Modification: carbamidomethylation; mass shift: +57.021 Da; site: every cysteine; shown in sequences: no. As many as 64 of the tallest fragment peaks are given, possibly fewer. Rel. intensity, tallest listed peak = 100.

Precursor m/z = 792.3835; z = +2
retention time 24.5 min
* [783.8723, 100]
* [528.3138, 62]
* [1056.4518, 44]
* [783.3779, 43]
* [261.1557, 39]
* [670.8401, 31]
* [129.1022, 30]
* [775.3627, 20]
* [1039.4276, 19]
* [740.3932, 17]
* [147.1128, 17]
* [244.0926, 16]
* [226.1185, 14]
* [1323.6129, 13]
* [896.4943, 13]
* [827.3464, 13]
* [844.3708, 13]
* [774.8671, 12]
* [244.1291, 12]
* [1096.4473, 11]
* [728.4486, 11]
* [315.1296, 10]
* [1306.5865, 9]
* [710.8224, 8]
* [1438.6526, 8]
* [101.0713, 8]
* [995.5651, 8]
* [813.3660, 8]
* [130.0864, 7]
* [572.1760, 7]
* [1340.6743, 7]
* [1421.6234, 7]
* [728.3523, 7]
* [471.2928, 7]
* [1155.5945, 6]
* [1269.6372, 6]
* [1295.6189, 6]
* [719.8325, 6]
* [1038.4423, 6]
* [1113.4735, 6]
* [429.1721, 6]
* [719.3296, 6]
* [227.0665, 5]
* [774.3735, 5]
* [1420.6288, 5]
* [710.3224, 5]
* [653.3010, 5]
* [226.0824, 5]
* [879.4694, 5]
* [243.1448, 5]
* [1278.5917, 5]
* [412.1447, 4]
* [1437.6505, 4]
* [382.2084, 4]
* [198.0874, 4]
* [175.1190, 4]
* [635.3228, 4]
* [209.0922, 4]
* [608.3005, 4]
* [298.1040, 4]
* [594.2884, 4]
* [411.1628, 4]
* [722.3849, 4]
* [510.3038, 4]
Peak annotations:
- y1, 147.1128
- y2, 261.1557
- y4, 471.2928
- y5, 528.3138
- y7, 740.3932
- y8, 896.4943
- y9, 995.5651
- y10, 1155.5945
- y11, 1269.6372
- y11++, 635.3228
- y12, 1340.6743
- y12++, 670.8401
- y13++, 728.3523
- b2, 244.0926
- b3, 315.1296
- b4, 429.1721
- b7, 844.3708
- b9, 1056.4518
- b10, 1113.4735
- b12, 1323.6129
- b13, 1437.6505
- b13++, 719.3296
- y1-H2O, 129.1022
- y1-NH3, 130.0864
- y2-H2O, 243.1448
- y2-NH3, 244.1291
- y7-H2O, 722.3849
- y8-NH3, 879.4694
- b2-H2O, 226.0824
- b2-NH3, 227.0665
- b3-NH3, 298.1040
- b4-H2O, 411.1628
- b4-NH3, 412.1447
- b5-NH3, 572.1760
- b7-NH3, 827.3464
- b9-H2O, 1038.4423
- b9-NH3, 1039.4276
- b10-NH3, 1096.4473
- b12-NH3, 1306.5865
- b12-H2O++, 653.3010
- b13-NH3, 1420.6288
- b13-H2O++, 710.3224
- b13-NH3++, 710.8224
- a1, 101.0713
- a12, 1295.6189
- p-H2O++, 783.3779
- p-NH3++, 783.8723
- internal GPLN, 382.2084
- internal PDGPLN, 594.2884
- b13++ iso1, 719.8325
- b13-NH3 iso1, 1421.6234
First choice: QDANCVRPDGPLNK (prob. 0.99)
Modified residues: only the fixed ones; Molecular formula: C64H106N22O23S; Precursor error: +0.2 ppm; Intensity explained: 87%; Precursor neutral mass: 1582.752 Da; Order not fixed by the main ion series: P8-D9, P11-L12

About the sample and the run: Material from Mus musculus was analysed. The study maps proteins near the Toxoplasma gondii parasitophorous vacuole membrane in infected mouse bone marrow-derived dendritic cells primed in different ways (unprimed, Pam3CSK4, IFN gamma, IFN gamma plus Pam3CSK4). Vacuole membrane regions or GBP2-positive vacuole regions were photo-biotinylated by AutoSTOMP, enriched and identified by label-free proteomics. Only one run is deposited here. Recorded for this sample: strain: T. gondii ME49 expressing GFP and luciferase; material: bone marrow-derived dendritic cells; treatment: Toxoplasma gondii infection; time: 2 h post-infection. Enzyme used for proteolysis: trypsin. Fragmentation was carried out by HCD, with Q Exactive HF as the instrument.